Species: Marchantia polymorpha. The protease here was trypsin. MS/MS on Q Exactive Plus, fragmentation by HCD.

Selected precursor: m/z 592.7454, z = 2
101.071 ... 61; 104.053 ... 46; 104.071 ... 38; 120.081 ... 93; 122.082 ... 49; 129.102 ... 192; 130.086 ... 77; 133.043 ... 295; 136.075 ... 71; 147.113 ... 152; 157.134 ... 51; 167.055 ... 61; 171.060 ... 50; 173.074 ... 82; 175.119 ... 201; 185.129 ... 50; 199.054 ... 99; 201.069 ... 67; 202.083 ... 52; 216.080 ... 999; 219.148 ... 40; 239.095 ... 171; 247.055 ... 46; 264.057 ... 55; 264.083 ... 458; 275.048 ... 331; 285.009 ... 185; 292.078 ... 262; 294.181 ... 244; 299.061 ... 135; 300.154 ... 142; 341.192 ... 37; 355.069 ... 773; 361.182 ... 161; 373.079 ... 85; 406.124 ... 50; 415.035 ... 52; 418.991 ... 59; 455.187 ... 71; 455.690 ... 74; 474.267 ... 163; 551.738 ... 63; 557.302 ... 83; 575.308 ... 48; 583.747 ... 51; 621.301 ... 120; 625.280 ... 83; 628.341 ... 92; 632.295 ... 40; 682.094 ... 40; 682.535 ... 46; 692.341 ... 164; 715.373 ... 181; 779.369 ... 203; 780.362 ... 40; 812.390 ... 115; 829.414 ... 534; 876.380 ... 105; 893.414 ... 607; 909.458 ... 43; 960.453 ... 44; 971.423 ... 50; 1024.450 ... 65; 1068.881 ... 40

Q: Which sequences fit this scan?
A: C[Carbamidomethyl]MNSAM[Oxidation]LGER - 99%

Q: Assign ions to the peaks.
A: 893.414 is y8 | 829.414 is y8-CH4SO | 264.083 is a2 | 133.043 is a1 | 292.078 is b2 | 779.369 is y7 | 175.119 is y1 | 715.373 is y7-CH4SO | 692.341 is y6 | 474.267 is y4 | 361.182 is y3 | 300.154 is internal-LGE | 621.301 is y5 | 876.380 is y8-NH3 | 628.341 is y6-CH4SO | 557.302 is y5-CH4SO | 1024.450 is y9 | 583.747 is prec-H2O^2 | 406.124 is b3 | 104.053 is Imm-M | 960.453 is y9-CH4SO